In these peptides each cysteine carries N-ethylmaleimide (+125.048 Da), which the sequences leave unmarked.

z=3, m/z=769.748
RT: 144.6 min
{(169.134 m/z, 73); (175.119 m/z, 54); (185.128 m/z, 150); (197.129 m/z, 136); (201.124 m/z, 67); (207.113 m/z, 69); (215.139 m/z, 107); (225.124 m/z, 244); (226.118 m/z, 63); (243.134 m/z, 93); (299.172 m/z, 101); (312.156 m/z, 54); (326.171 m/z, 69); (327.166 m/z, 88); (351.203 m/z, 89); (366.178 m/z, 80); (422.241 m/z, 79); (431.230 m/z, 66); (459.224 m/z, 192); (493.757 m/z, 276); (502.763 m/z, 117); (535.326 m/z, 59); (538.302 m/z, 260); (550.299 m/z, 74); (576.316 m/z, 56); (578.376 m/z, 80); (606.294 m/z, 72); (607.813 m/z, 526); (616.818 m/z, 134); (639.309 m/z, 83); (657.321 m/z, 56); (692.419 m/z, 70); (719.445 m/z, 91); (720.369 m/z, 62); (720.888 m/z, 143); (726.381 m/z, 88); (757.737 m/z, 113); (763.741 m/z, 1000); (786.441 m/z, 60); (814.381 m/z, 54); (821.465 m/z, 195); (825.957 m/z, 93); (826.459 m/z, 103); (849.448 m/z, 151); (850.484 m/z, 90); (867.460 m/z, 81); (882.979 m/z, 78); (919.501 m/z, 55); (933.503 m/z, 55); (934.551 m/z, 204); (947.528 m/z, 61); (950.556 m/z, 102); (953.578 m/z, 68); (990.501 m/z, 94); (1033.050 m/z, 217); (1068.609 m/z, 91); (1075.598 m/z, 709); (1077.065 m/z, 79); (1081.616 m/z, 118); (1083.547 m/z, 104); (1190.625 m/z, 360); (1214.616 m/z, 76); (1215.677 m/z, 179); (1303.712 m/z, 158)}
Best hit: (+42.01)-LSGDKNPLHIDPQMALLAGFK (85%)
Modified residues: acetylation on the N-terminus | Monoisotopic mass: 2306.2093 Da | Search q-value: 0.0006 | Protein: Peroxisomal multifunctional enzyme type 2 (Mfe2, Q9VXJ0) | Protein positions: 493-513 | Species: Drosophila melanogaster | Neutral mass: 2306.222 Da | Residues the ladder does not order: L1-S2, G3-K5, P7-L8, P12-Q13, A15-L16, G19-K21
Peak labels:
internal AL: 185.128
a2: 215.139
b2-H2O: 225.124
internal PQ: 226.118
b2: 243.134
internal IDP: 326.171
y3: 351.203
internal HID: 366.178
y4: 422.241
b9-H2O++: 493.757
b9++: 502.763
y5: 535.326
y10++: 538.302
b10-H2O++: 550.299
internal PLHID: 576.316
b11-H2O++: 607.813
b11++: 616.818
b6-H2O: 639.309
b6: 657.321
y7: 719.445
b13-H2O++: 720.369
y13++: 720.888
parent-H2O+++: 763.741
y15++: 825.957
y15++ isotope: 826.459
b8-H2O: 849.448
y8: 850.484
b8: 867.460
y16++: 882.979
y19++: 1033.050
y10: 1075.598
y11: 1190.625
b11-H2O: 1214.616
y12: 1303.712

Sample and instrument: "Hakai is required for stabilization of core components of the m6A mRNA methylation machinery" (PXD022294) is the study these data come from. Sample organism: Drosophila melanogaster. The peptides come from proteins digested with trypsin. MS/MS on Q Exactive Plus, fragmentation by HCD.